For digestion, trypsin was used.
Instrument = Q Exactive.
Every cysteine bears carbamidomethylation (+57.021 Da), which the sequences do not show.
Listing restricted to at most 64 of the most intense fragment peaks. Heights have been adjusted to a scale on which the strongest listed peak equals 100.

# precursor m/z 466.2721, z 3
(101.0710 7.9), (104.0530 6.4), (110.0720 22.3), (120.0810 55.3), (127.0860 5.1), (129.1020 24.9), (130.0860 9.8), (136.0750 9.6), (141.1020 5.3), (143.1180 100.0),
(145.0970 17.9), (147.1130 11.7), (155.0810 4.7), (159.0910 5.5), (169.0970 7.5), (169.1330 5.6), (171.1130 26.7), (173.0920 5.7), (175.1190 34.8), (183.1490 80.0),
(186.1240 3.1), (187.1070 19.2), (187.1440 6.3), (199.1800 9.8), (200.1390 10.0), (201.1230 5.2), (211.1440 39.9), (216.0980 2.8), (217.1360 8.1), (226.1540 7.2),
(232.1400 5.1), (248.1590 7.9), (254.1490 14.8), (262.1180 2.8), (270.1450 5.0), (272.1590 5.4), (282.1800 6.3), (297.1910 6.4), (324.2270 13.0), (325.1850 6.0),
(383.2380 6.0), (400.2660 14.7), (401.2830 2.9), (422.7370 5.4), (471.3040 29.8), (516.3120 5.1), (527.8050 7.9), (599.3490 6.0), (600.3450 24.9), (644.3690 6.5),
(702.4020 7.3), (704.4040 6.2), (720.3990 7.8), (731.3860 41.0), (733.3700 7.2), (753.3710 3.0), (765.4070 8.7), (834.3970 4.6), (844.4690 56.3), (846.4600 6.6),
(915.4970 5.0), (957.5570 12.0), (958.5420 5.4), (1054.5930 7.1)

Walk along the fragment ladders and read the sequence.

The neutral mass is 1395.794 Da for the 3+ precursor at m/z 466.2721.

For the y series, read from the C-terminus and start from water plus a proton (19.018):
y1 175.1190: +156.1012 = R
y3 400.2660: +225.1470 = maybe K + P; order not shown
y4 471.3040: +71.0380 = A
y5 600.3450: +129.0410 = E
y6 731.3860: +131.0410 = M
y7 844.4690: +113.0830 = L/I
y8 957.5570: +113.0880 = L/I
y9 1054.5930: +97.0360 = P
MH+ minus the last y ion: 342.21 = a stretch that the mass alone does not identify

b ions: N-terminus first, starting mass one proton (1.007):
b2 171.1130: +170.1057 = maybe A + V, or G + L/I; order not shown
b3 272.1590: +101.0460 = T

Joining the ladders at b 272.1590 and y 1054.5930: 71.06 = A

These singly charged ions give only part of the sequence: <170.1057>TAPLLMEA<225.1470>R. I and L are not distinguished.

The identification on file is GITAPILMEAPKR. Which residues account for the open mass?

170.1057 Da is GI, whose residues add up to 170.106.
225.1470 Da is PK, whose residues add up to 225.148.
Calculated mass 1395.791 Da; observed 1395.794 Da.

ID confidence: near certain, 99%
Peak identities:
immonium M	104.0530
int(AP-CO)	141.1020
a2	143.1180
int(TA-CO)	145.0970
int(TA-H2O)	155.0810
int(AP)	169.0970
b2	171.1130
int(TA)	173.0920
y1	175.1190
int(PI-CO)	183.1490
int(PI)	211.1440
int(PK)	226.1540
b3-H2O	254.1490
int(TAP)	270.1450
b3	272.1590
int(API)	282.1800
int(APK)	297.1910
int(PIL)	324.2270
b4-H2O	325.1850
y3-NH3	383.2380
y3	400.2660
y7++	422.7370
y4	471.3040
y9++	527.8050
y5	600.3450
y6	731.3860
y7	844.4690
y8	957.5570
y9	1054.5930